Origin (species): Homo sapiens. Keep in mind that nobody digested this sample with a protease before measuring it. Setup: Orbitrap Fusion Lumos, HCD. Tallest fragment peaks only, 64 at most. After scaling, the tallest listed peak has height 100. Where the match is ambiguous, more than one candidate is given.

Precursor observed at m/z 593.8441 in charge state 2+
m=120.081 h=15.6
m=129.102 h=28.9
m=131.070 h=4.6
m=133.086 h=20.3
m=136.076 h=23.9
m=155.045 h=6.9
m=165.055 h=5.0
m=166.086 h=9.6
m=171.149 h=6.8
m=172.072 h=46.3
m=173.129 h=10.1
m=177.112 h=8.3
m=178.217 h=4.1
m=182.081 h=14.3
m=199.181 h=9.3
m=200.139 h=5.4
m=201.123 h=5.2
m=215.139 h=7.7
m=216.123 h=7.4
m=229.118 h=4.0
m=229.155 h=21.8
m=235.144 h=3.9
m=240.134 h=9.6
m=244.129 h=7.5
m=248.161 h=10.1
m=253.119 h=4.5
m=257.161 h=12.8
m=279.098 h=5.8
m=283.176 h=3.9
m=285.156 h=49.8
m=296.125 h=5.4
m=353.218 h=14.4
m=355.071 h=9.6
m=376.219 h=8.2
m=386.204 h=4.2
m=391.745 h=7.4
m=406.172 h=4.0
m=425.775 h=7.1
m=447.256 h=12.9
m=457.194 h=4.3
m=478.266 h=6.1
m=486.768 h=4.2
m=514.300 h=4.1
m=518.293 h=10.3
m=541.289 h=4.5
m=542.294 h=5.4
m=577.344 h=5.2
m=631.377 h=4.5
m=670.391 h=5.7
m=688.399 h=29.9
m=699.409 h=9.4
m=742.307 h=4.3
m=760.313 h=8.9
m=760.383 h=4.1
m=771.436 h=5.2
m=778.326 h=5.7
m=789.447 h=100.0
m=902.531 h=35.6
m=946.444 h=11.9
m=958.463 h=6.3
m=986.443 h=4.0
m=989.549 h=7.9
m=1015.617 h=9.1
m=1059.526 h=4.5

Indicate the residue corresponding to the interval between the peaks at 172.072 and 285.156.
Observed difference: 113.084. Matching residue: leucine or isoleucine (L/I). Residue mass: 113.084.

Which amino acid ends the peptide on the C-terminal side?
Threonine (T).

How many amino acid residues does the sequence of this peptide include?
Residue count: 13.

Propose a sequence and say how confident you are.
GNLITGLAAGAKT
Confidence in the match: near certain

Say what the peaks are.
155.045 → b2-17
172.072 → b2
200.139 → int. AK
215.139 → int. IT
248.161 → y2
257.161 → a3
285.156 → b3
376.219 → y4
447.256 → y5
518.293 → y6
631.377 → y7
670.391 → y8-18
688.399 → y8
771.436 → y9-18
789.447 → y9
902.531 → y10
1015.617 → y11

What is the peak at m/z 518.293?
The peak at m/z 518.293 comes from y6, that is, the last 6 residues (AAGAKT), charge 1+.

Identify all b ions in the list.
b2 and b3.

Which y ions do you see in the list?
y2, y4, y5, y6, y7, y8, y9, y10 and y11.